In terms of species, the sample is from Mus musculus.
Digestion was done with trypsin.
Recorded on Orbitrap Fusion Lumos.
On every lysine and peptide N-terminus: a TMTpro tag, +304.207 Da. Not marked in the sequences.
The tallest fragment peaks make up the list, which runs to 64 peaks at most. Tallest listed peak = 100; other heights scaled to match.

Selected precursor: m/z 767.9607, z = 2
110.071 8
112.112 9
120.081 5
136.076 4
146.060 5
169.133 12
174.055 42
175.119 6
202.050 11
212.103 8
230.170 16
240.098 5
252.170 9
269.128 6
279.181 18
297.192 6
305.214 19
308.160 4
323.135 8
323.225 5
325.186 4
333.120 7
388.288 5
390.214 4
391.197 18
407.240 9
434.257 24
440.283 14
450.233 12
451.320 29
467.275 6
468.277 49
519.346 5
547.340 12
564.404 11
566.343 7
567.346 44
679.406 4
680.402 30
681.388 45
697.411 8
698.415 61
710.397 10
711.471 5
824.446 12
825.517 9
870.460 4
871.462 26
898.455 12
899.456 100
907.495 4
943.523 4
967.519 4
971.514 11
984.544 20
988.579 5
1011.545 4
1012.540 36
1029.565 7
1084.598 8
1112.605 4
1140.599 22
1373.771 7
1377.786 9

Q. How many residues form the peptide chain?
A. 7 residues in total.

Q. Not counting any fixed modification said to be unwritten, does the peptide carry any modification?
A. No, nothing to report.

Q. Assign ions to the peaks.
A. y1 (451.320) | y2 (564.404) | y3 (711.471) | y4 (825.517) | y5 (988.579) | b1 (434.257) | b2 (547.340) | b3 (710.397) | b4 (824.446) | b5 (971.514) | b6 (1084.598) | a2 (519.346) | a5 (943.523) | imm F (120.081) | imm Y (136.076) | whole tag (305.214)

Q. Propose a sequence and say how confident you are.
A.
1. EIYNFLK, probability 99%